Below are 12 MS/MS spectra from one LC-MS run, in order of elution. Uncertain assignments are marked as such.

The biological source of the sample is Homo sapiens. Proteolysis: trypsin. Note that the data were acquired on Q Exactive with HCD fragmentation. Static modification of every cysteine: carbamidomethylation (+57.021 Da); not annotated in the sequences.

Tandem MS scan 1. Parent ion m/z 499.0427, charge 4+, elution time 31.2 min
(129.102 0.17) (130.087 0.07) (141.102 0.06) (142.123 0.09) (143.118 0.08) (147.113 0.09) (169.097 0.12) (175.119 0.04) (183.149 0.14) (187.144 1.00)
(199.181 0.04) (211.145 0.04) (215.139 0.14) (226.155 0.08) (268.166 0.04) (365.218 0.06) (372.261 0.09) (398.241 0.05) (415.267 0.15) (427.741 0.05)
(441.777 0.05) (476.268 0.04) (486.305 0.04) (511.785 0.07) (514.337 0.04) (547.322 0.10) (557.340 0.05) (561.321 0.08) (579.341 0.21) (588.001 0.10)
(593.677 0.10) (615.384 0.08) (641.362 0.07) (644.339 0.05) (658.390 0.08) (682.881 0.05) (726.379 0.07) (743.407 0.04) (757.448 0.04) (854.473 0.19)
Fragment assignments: none made
Ranked matches: not identified

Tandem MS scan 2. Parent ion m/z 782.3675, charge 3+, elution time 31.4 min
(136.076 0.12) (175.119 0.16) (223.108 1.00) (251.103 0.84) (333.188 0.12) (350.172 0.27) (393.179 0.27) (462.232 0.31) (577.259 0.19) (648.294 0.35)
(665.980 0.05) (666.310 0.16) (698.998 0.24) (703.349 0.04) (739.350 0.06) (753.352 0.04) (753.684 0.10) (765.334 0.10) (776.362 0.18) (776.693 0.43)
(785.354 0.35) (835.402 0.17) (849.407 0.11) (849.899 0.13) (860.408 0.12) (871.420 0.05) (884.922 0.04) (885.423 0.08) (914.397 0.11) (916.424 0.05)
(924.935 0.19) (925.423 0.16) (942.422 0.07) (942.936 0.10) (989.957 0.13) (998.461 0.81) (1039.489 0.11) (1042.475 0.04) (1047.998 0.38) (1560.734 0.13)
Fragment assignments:
y1	175.12
y3	333.19
y4	462.23
y5	577.26
y6	648.29
y7	785.35
y7^2+	393.18
y8	914.40
y14^2+	860.41
y15^2+	924.94
y16^2+	998.46
y16^3+	665.98
y17^2+	1048.00
y17^3+	699.00
y18^3+	753.35
b2	251.10
b3	350.17
b12	1560.73
b13^2+	849.41
b14^2+	884.92
b15^2+	942.42
b17^2+	1042.48
y15-NH3^2+	916.42
y16-NH3^2+	989.96
y17-NH3^2+	1039.49
a2	223.11
precursor-H2O^3+	776.36
precursor-NH3^3+	776.69
immonium Y	136.08
y18^3+ isotope	753.68
b14^2+ isotope	885.42
Ranked matches:
  SYVFQ[+0.9840]TRKEQYEHADEASR, 95%

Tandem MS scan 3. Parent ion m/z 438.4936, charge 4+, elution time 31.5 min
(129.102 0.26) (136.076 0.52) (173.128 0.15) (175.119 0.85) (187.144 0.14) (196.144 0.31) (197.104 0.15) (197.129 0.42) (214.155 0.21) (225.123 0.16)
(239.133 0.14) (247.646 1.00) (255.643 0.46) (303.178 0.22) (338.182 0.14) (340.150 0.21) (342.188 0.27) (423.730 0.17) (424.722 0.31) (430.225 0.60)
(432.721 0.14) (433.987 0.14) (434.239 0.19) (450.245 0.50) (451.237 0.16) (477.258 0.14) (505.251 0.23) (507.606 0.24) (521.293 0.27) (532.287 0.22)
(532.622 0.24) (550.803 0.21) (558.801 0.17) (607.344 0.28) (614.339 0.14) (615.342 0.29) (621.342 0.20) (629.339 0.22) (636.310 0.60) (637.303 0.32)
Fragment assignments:
y1	175.12
y3^2+	247.65
y6^2+	432.72
b3	342.19
b4	505.25
b10^2+	629.34
y3-NH3	477.26
y3-NH3^2+	239.13
y8-NH3^2+	558.80
y9-NH3^2+	615.34
b2-NH3	197.10
precursor-H2O^4+	433.99
precursor-NH3^4+	434.24
immonium Y	136.08
Ranked matches:
  GRQYLLRP[+15.9949]QEYRR, 35%

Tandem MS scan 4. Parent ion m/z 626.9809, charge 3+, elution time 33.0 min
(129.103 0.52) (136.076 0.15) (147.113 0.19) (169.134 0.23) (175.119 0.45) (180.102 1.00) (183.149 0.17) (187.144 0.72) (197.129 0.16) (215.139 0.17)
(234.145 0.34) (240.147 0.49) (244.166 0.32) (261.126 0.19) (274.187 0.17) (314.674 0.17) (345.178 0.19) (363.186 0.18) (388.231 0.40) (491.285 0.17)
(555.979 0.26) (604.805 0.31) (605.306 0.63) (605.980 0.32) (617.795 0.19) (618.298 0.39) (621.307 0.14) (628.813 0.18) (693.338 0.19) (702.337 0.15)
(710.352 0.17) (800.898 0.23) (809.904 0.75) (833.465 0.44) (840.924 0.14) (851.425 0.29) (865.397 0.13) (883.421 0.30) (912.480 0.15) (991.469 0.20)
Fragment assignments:
y1	147.11
y13^2+	809.90
y14^2+	883.42
b2	261.13
y1-H2O	129.10
y13-H2O^2+	800.90
y14-CH4SO^2+	851.43
b2-CH4SO	197.13
precursor-NH3^3+	621.31
Ranked matches:
  LM[+15.9949]SFRPIKM[+31.9898]DAQEHK, 40%

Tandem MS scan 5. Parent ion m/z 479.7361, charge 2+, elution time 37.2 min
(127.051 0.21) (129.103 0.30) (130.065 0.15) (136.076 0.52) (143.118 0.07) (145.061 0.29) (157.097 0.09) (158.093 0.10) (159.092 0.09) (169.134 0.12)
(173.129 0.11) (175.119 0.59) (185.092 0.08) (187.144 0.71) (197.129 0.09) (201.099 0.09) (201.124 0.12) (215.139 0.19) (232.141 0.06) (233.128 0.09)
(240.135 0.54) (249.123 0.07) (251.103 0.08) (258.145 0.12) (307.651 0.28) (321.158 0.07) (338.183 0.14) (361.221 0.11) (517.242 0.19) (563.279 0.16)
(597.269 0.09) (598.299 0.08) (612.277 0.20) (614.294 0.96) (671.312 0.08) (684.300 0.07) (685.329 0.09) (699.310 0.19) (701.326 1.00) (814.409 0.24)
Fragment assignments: none made
Ranked matches: none found

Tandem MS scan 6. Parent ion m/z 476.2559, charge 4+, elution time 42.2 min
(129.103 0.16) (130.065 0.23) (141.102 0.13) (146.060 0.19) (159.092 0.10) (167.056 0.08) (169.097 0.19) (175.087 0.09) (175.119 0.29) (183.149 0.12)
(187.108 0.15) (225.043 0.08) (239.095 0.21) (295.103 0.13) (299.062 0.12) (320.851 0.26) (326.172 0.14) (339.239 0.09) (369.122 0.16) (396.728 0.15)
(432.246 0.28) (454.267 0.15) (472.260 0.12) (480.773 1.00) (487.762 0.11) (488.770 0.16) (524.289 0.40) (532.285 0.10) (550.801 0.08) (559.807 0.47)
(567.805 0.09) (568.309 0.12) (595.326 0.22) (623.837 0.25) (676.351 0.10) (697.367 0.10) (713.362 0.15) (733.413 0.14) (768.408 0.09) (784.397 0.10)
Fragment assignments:
y1	175.12
y6^2+	396.73
y7^2+	432.25
y8^2+	480.77
y8^3+	320.85
y9^2+	524.29
y10^2+	559.81
y11^2+	595.33
y12^2+	623.84
b3	339.24
b4	454.27
b6	713.36
b7	784.40
y5-NH3	676.35
y8-NH3^2+	472.26
y10-H2O^2+	550.80
PA-CO internal	141.10
PA internal	169.10
PID internal	326.17
immonium W	159.09
Ranked matches:
  KPIDW[+15.9949]GAASPAVQSFRR, 90%

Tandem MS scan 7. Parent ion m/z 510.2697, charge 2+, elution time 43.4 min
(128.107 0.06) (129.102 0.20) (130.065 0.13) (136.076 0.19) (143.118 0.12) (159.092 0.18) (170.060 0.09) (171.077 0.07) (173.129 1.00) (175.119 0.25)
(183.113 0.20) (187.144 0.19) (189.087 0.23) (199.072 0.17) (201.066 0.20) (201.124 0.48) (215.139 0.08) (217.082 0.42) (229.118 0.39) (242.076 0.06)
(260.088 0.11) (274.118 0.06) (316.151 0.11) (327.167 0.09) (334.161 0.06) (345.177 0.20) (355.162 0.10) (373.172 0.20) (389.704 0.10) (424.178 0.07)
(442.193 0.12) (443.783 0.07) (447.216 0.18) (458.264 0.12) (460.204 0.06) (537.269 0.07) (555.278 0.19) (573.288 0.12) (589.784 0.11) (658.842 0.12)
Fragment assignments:
y3	334.16
b2	201.12
b6	573.29
y2-H2O	229.12
y3-H2O	316.15
b2-H2O	183.11
b6-H2O	555.28
a2	173.13
DSG-H2O internal	242.08
DSG internal	260.09
SGIS internal	345.18
LDSG internal	373.17
Ranked matches:
  TVLDSGISEV, 75%

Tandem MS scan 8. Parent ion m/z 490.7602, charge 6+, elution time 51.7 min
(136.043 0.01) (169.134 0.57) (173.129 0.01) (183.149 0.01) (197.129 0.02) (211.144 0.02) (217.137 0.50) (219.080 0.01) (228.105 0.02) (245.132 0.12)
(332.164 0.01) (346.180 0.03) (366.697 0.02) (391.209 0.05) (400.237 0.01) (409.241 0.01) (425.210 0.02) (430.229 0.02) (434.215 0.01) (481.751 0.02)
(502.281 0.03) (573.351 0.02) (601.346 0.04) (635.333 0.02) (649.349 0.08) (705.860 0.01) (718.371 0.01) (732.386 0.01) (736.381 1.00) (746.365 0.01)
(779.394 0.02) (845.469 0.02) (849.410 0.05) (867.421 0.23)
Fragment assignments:
b2	245.13
b3	332.16
b5	635.33
b6	732.39
b6^2+	366.70
b7	845.47
a2	217.14
SFR internal	391.21
Ranked matches:
  LMSFRPIKMDAQEHKISLFEGANFK with an M+2 precursor, 50%
  LMSFRPIKMDAQEHKISLFEGAN[+0.9840]FK with an M+1 precursor, 5%
The extra dalton could be deamidation or an isotope peak.

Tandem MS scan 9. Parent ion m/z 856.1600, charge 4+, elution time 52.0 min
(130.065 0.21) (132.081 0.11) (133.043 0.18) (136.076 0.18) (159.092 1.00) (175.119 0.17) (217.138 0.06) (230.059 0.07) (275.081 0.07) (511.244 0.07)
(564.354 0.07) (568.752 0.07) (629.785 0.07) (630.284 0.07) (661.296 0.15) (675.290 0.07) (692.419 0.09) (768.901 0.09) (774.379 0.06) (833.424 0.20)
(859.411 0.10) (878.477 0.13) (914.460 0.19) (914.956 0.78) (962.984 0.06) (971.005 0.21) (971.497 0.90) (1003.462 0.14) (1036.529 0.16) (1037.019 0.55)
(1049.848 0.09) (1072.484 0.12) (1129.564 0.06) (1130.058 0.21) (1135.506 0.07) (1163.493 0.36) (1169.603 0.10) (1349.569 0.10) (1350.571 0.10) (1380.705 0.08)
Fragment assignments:
y1	175.12
y4	564.35
y5	692.42
y7	878.48
y9	1169.60
y11	1380.71
y12^2+	768.90
y13^2+	833.42
y14^2+	914.96
y15^2+	971.50
y16^2+	1037.02
y17^2+	1130.06
y25^3+	1049.85
b2	275.08
b7	859.41
b9	1003.46
b10	1163.49
b11	1349.57
b11^2+	675.29
y15-NH3^2+	962.98
a1	133.04
a10	1135.51
immonium Y	136.08
immonium W	159.09
b11 isotope	1350.57
Ranked matches:
  CNSIRVESGCWMLYERPNYQGQ[+0.9840]QYLLR, 80%
  CNSIRVESGCWMLYERPNYQGQQ[+0.9840]YLLR, 15%
The doubt is over which residue is modified.

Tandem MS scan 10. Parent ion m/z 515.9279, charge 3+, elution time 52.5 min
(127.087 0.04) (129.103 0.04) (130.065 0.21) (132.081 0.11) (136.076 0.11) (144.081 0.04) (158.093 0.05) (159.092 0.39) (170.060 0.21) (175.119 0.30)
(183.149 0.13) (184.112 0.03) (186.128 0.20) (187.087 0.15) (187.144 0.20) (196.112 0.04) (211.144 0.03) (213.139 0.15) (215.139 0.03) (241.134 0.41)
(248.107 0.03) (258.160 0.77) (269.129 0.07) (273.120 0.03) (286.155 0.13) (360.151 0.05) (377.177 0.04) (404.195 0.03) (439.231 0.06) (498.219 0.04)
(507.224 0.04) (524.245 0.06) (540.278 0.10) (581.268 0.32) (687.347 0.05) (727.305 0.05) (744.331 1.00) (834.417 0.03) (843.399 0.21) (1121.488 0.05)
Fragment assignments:
y1	175.12
y3	439.23
y4	540.28
y5	687.35
y6	834.42
y9	1121.49
b2	215.14
y1-NH3	158.09
a2	187.14
PIDGN[+0.9840] internal	498.22
immonium Y	136.08
Ranked matches:
  TIPIDGN[+0.9840]FFTYTR, 90%

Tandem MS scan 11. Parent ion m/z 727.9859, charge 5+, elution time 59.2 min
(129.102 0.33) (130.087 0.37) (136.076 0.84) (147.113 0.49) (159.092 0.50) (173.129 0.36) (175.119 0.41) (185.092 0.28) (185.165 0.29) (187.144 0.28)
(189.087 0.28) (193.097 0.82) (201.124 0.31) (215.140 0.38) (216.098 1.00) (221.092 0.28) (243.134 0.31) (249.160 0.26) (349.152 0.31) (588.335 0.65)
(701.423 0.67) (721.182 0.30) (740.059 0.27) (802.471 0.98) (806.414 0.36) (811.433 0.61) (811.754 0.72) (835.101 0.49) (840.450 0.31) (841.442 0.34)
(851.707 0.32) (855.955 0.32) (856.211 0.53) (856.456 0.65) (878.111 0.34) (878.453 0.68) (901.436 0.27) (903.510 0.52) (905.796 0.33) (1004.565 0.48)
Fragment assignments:
y1	147.11
y5	588.34
y6	701.42
y7	802.47
y8	903.51
y9	1004.57
b2	216.10
b21^3+	811.43
b22^3+	835.10
y1-H2O	129.10
y1-NH3	130.09
Ranked matches:
  SQLEEGREVLSHLQ[+0.9840]AQRVELQAQTTTLEQAIK with an M+1 precursor, 15%
  SQLEEGREVLSHLQ[+0.9840]AQRVELQ[+0.9840]AQTTTLEQAIK, 15%
  SQLEEGREVLSHLQAQ[+0.9840]RVELQAQTTTLEQAIK with an M+1 precursor, 10%
  SQLEEGREVLSHLQAQ[+0.9840]RVELQ[+0.9840]AQTTTLEQAIK, 10%

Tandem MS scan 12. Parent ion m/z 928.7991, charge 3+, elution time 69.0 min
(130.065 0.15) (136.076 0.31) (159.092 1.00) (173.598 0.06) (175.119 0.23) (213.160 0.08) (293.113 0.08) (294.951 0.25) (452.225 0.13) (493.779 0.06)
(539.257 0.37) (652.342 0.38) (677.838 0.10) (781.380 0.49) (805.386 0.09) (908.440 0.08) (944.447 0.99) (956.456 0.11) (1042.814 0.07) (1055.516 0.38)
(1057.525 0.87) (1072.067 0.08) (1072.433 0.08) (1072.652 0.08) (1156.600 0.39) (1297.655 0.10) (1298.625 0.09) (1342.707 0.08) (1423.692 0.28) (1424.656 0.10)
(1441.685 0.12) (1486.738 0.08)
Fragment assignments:
y1	175.12
y3	452.23
y4	539.26
y5	652.34
y6	781.38
y7	944.45
y8	1057.53
y9	1156.60
y12	1486.74
b8	956.46
b9	1055.52
b11	1297.66
b12^2+	677.84
b13	1441.69
b13-H2O	1423.69
b13-NH3	1424.66
b14-H2O^2+	805.39
VL internal	213.16
YE internal	293.11
immonium Y	136.08
immonium W	159.09
Ranked matches:
  FN[+0.9840]EIHSLNVLEGSWVLYELSNYR with an M+1 precursor, 60%
  FNEIHSLN[+0.9840]VLEGSWVLYELSNYR with an M+1 precursor, 30%